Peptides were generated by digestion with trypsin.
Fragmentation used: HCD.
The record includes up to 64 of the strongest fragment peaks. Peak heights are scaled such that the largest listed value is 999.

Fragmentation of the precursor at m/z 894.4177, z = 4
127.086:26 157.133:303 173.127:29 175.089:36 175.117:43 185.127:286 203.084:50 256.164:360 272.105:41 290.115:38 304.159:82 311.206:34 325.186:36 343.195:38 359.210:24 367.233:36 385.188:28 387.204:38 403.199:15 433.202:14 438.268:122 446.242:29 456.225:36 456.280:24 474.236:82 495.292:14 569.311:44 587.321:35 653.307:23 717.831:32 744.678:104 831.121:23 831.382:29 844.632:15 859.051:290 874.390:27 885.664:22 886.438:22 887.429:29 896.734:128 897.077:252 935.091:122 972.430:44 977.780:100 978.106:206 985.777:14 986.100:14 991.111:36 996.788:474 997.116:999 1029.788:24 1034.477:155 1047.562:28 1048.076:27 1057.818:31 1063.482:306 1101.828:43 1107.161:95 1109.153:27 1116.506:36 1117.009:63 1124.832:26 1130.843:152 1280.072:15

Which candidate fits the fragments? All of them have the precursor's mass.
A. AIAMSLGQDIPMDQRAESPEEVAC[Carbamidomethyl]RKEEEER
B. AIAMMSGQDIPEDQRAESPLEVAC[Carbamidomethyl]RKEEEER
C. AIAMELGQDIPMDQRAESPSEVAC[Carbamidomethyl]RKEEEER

Selected: A, AIAMSLGQDIPMDQRAESPEEVAC[Carbamidomethyl]RKEEEER.

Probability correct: 99%
Identified fragments: y25 3+ isotope = 997.116, y25 3+ = 996.788, b3 = 256.164, y27 3+ = 1063.482, a2 = 157.133, y21 3+ = 859.051, b2 = 185.127, y24 3+ isotope = 978.106, y26 3+ = 1034.477, y29 3+ = 1130.843, y22 3+ = 896.734, y23 3+ = 935.091, y18 3+ = 744.678, y24 3+ = 977.780, y28 3+ = 1107.161, b5 = 474.236, y2 = 304.159, y18 2+ isotope = 1117.009, AM internal = 203.084, b6-H2O = 569.311, y1 = 175.117, AMS-H2O internal = 272.105, b4 = 387.204, AMS internal = 290.115, AM-CO internal = 175.089, y18 2+ = 1116.506, b5-H2O = 456.225, b6 = 587.321, y11 2+ = 717.831, b9 = 887.429, a5 = 446.242, y14 2+ = 874.390, a4 = 359.210, y10 2+ = 653.307, IAMS internal = 403.199, y3 = 433.202